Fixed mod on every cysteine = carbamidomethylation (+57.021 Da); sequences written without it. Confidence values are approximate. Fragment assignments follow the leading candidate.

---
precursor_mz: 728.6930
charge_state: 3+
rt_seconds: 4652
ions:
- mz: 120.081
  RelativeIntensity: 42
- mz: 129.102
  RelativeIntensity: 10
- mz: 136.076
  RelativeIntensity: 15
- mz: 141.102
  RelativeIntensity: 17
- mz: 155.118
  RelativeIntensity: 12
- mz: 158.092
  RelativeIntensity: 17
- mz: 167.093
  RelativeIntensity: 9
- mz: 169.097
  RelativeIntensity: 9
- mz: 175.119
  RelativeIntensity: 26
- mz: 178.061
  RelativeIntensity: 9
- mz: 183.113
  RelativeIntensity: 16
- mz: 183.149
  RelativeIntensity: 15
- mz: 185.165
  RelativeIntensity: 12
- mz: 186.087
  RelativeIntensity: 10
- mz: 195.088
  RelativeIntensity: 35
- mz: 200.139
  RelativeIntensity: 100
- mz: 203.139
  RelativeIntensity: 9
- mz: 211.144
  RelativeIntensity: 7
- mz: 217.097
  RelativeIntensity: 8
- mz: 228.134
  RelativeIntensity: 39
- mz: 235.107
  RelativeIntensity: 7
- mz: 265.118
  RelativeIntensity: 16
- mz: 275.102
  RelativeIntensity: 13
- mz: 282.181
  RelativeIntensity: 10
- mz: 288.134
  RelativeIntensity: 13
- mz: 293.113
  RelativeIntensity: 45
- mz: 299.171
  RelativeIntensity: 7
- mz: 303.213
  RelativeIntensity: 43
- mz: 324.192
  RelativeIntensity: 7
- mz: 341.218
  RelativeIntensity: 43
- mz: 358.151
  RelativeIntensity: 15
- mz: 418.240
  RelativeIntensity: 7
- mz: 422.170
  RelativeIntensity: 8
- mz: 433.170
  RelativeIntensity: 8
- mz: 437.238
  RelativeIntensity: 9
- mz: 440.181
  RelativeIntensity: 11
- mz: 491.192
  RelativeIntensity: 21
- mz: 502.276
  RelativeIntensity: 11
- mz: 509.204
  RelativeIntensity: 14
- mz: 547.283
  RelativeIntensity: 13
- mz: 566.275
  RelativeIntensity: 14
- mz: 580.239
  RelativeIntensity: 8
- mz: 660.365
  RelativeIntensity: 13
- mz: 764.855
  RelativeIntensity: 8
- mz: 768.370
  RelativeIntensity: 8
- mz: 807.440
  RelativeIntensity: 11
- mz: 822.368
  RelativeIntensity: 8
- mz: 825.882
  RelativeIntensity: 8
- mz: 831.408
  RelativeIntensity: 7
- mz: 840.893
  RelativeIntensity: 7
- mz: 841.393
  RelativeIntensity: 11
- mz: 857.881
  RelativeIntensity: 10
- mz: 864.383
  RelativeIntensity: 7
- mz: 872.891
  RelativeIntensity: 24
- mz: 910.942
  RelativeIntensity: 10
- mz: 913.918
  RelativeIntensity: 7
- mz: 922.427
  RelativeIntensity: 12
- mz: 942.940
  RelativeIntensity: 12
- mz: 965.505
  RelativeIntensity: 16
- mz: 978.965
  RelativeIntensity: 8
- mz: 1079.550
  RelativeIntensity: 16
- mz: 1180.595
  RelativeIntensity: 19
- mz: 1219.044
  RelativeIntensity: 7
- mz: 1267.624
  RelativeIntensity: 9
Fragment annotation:
200.139  a2
341.218  b3
303.213  y2
120.081  F immonium
228.134  b2
175.119  y1
872.891  y15++
1180.595  y10
158.092  y1-NH3
1079.550  y9
965.505  y8
660.365  y5
547.283  y4
922.427  y16++
841.393  y15-CH4SO++ isotope
807.440  y6
1267.624  y11
978.965  y17++
822.368  y14++
764.855  y13++
418.240  y3
840.893  y15-CH4SO++
324.192  b3-NH3
913.918  y16-NH3++
864.383  y15-NH3++
Candidate peptides:
1) NLLVTDM(+15.99)NSTNGTFIEDKR [near certain]
Error: +2.0 ppm; Intensity explained: 51%; Residues the ladder does not order: N1-L2, M7-N8, G12-T13

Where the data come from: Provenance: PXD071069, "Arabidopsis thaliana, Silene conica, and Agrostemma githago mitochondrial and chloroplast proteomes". Conditions of this sample: organism: Arabidopsis thaliana; strain: Col-0; material: purified chloroplasts from rosette leaves; time: about 9 weeks after sowing; medium: potting mix, short day (10 h light); extract: PreOmics iST lysis, S-trap tryptic digest. The protease used was trypsin. Instrument and fragmentation method: Q Exactive HF, HCD.